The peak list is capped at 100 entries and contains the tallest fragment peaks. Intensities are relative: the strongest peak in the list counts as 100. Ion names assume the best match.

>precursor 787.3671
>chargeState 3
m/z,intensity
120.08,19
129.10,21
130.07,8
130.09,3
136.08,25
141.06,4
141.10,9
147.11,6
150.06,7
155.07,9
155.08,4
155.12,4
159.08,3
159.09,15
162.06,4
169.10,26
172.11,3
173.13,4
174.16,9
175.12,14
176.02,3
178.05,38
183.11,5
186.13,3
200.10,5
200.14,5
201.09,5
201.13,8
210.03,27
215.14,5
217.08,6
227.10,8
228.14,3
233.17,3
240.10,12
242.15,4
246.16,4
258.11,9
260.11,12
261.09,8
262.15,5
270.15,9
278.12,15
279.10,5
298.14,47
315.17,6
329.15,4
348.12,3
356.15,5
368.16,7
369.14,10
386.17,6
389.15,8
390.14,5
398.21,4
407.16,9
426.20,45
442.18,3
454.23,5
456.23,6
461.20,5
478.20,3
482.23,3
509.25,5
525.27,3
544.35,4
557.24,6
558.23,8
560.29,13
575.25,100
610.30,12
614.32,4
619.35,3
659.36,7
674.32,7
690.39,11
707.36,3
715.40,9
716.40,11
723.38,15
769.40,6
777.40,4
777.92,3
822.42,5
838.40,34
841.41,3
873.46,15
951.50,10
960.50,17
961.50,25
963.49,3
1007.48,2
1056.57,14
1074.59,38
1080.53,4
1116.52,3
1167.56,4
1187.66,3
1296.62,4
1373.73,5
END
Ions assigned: y1 = 175.12 | y4 = 509.25 | y5 = 610.30 | y6 = 723.38 | y8 = 951.50 | y9 = 1080.53 | y10 = 1167.56 | y11 = 1296.62 | y19²⁺ = 1116.52 | b7 = 838.40 | imm. F = 120.08 | imm. Y = 136.08
Possible peptides:
1. KPGM[Oxidation]FFNPEESELDLTYGNR (strong, 85%)
PTMs: oxidation on M4
Molecular formula: C104H154N26O35S
Calculated mass: 2359.0791 Da
Error: +0.2 ppm
Explained intensity: 15%
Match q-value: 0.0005
Species: Homo sapiens

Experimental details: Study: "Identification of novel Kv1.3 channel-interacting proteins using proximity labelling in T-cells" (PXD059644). Sample species: Homo sapiens. Sample details: strain: Jurkat clone E6-1; material: cells; medium: RPMI-1640 with 10% FBS. The digest was prepared with trypsin. Acquisition instrument: Q Exactive. The peak lists were processed by MaxQuant, which moves fragments of known charge to their 1+ m/z.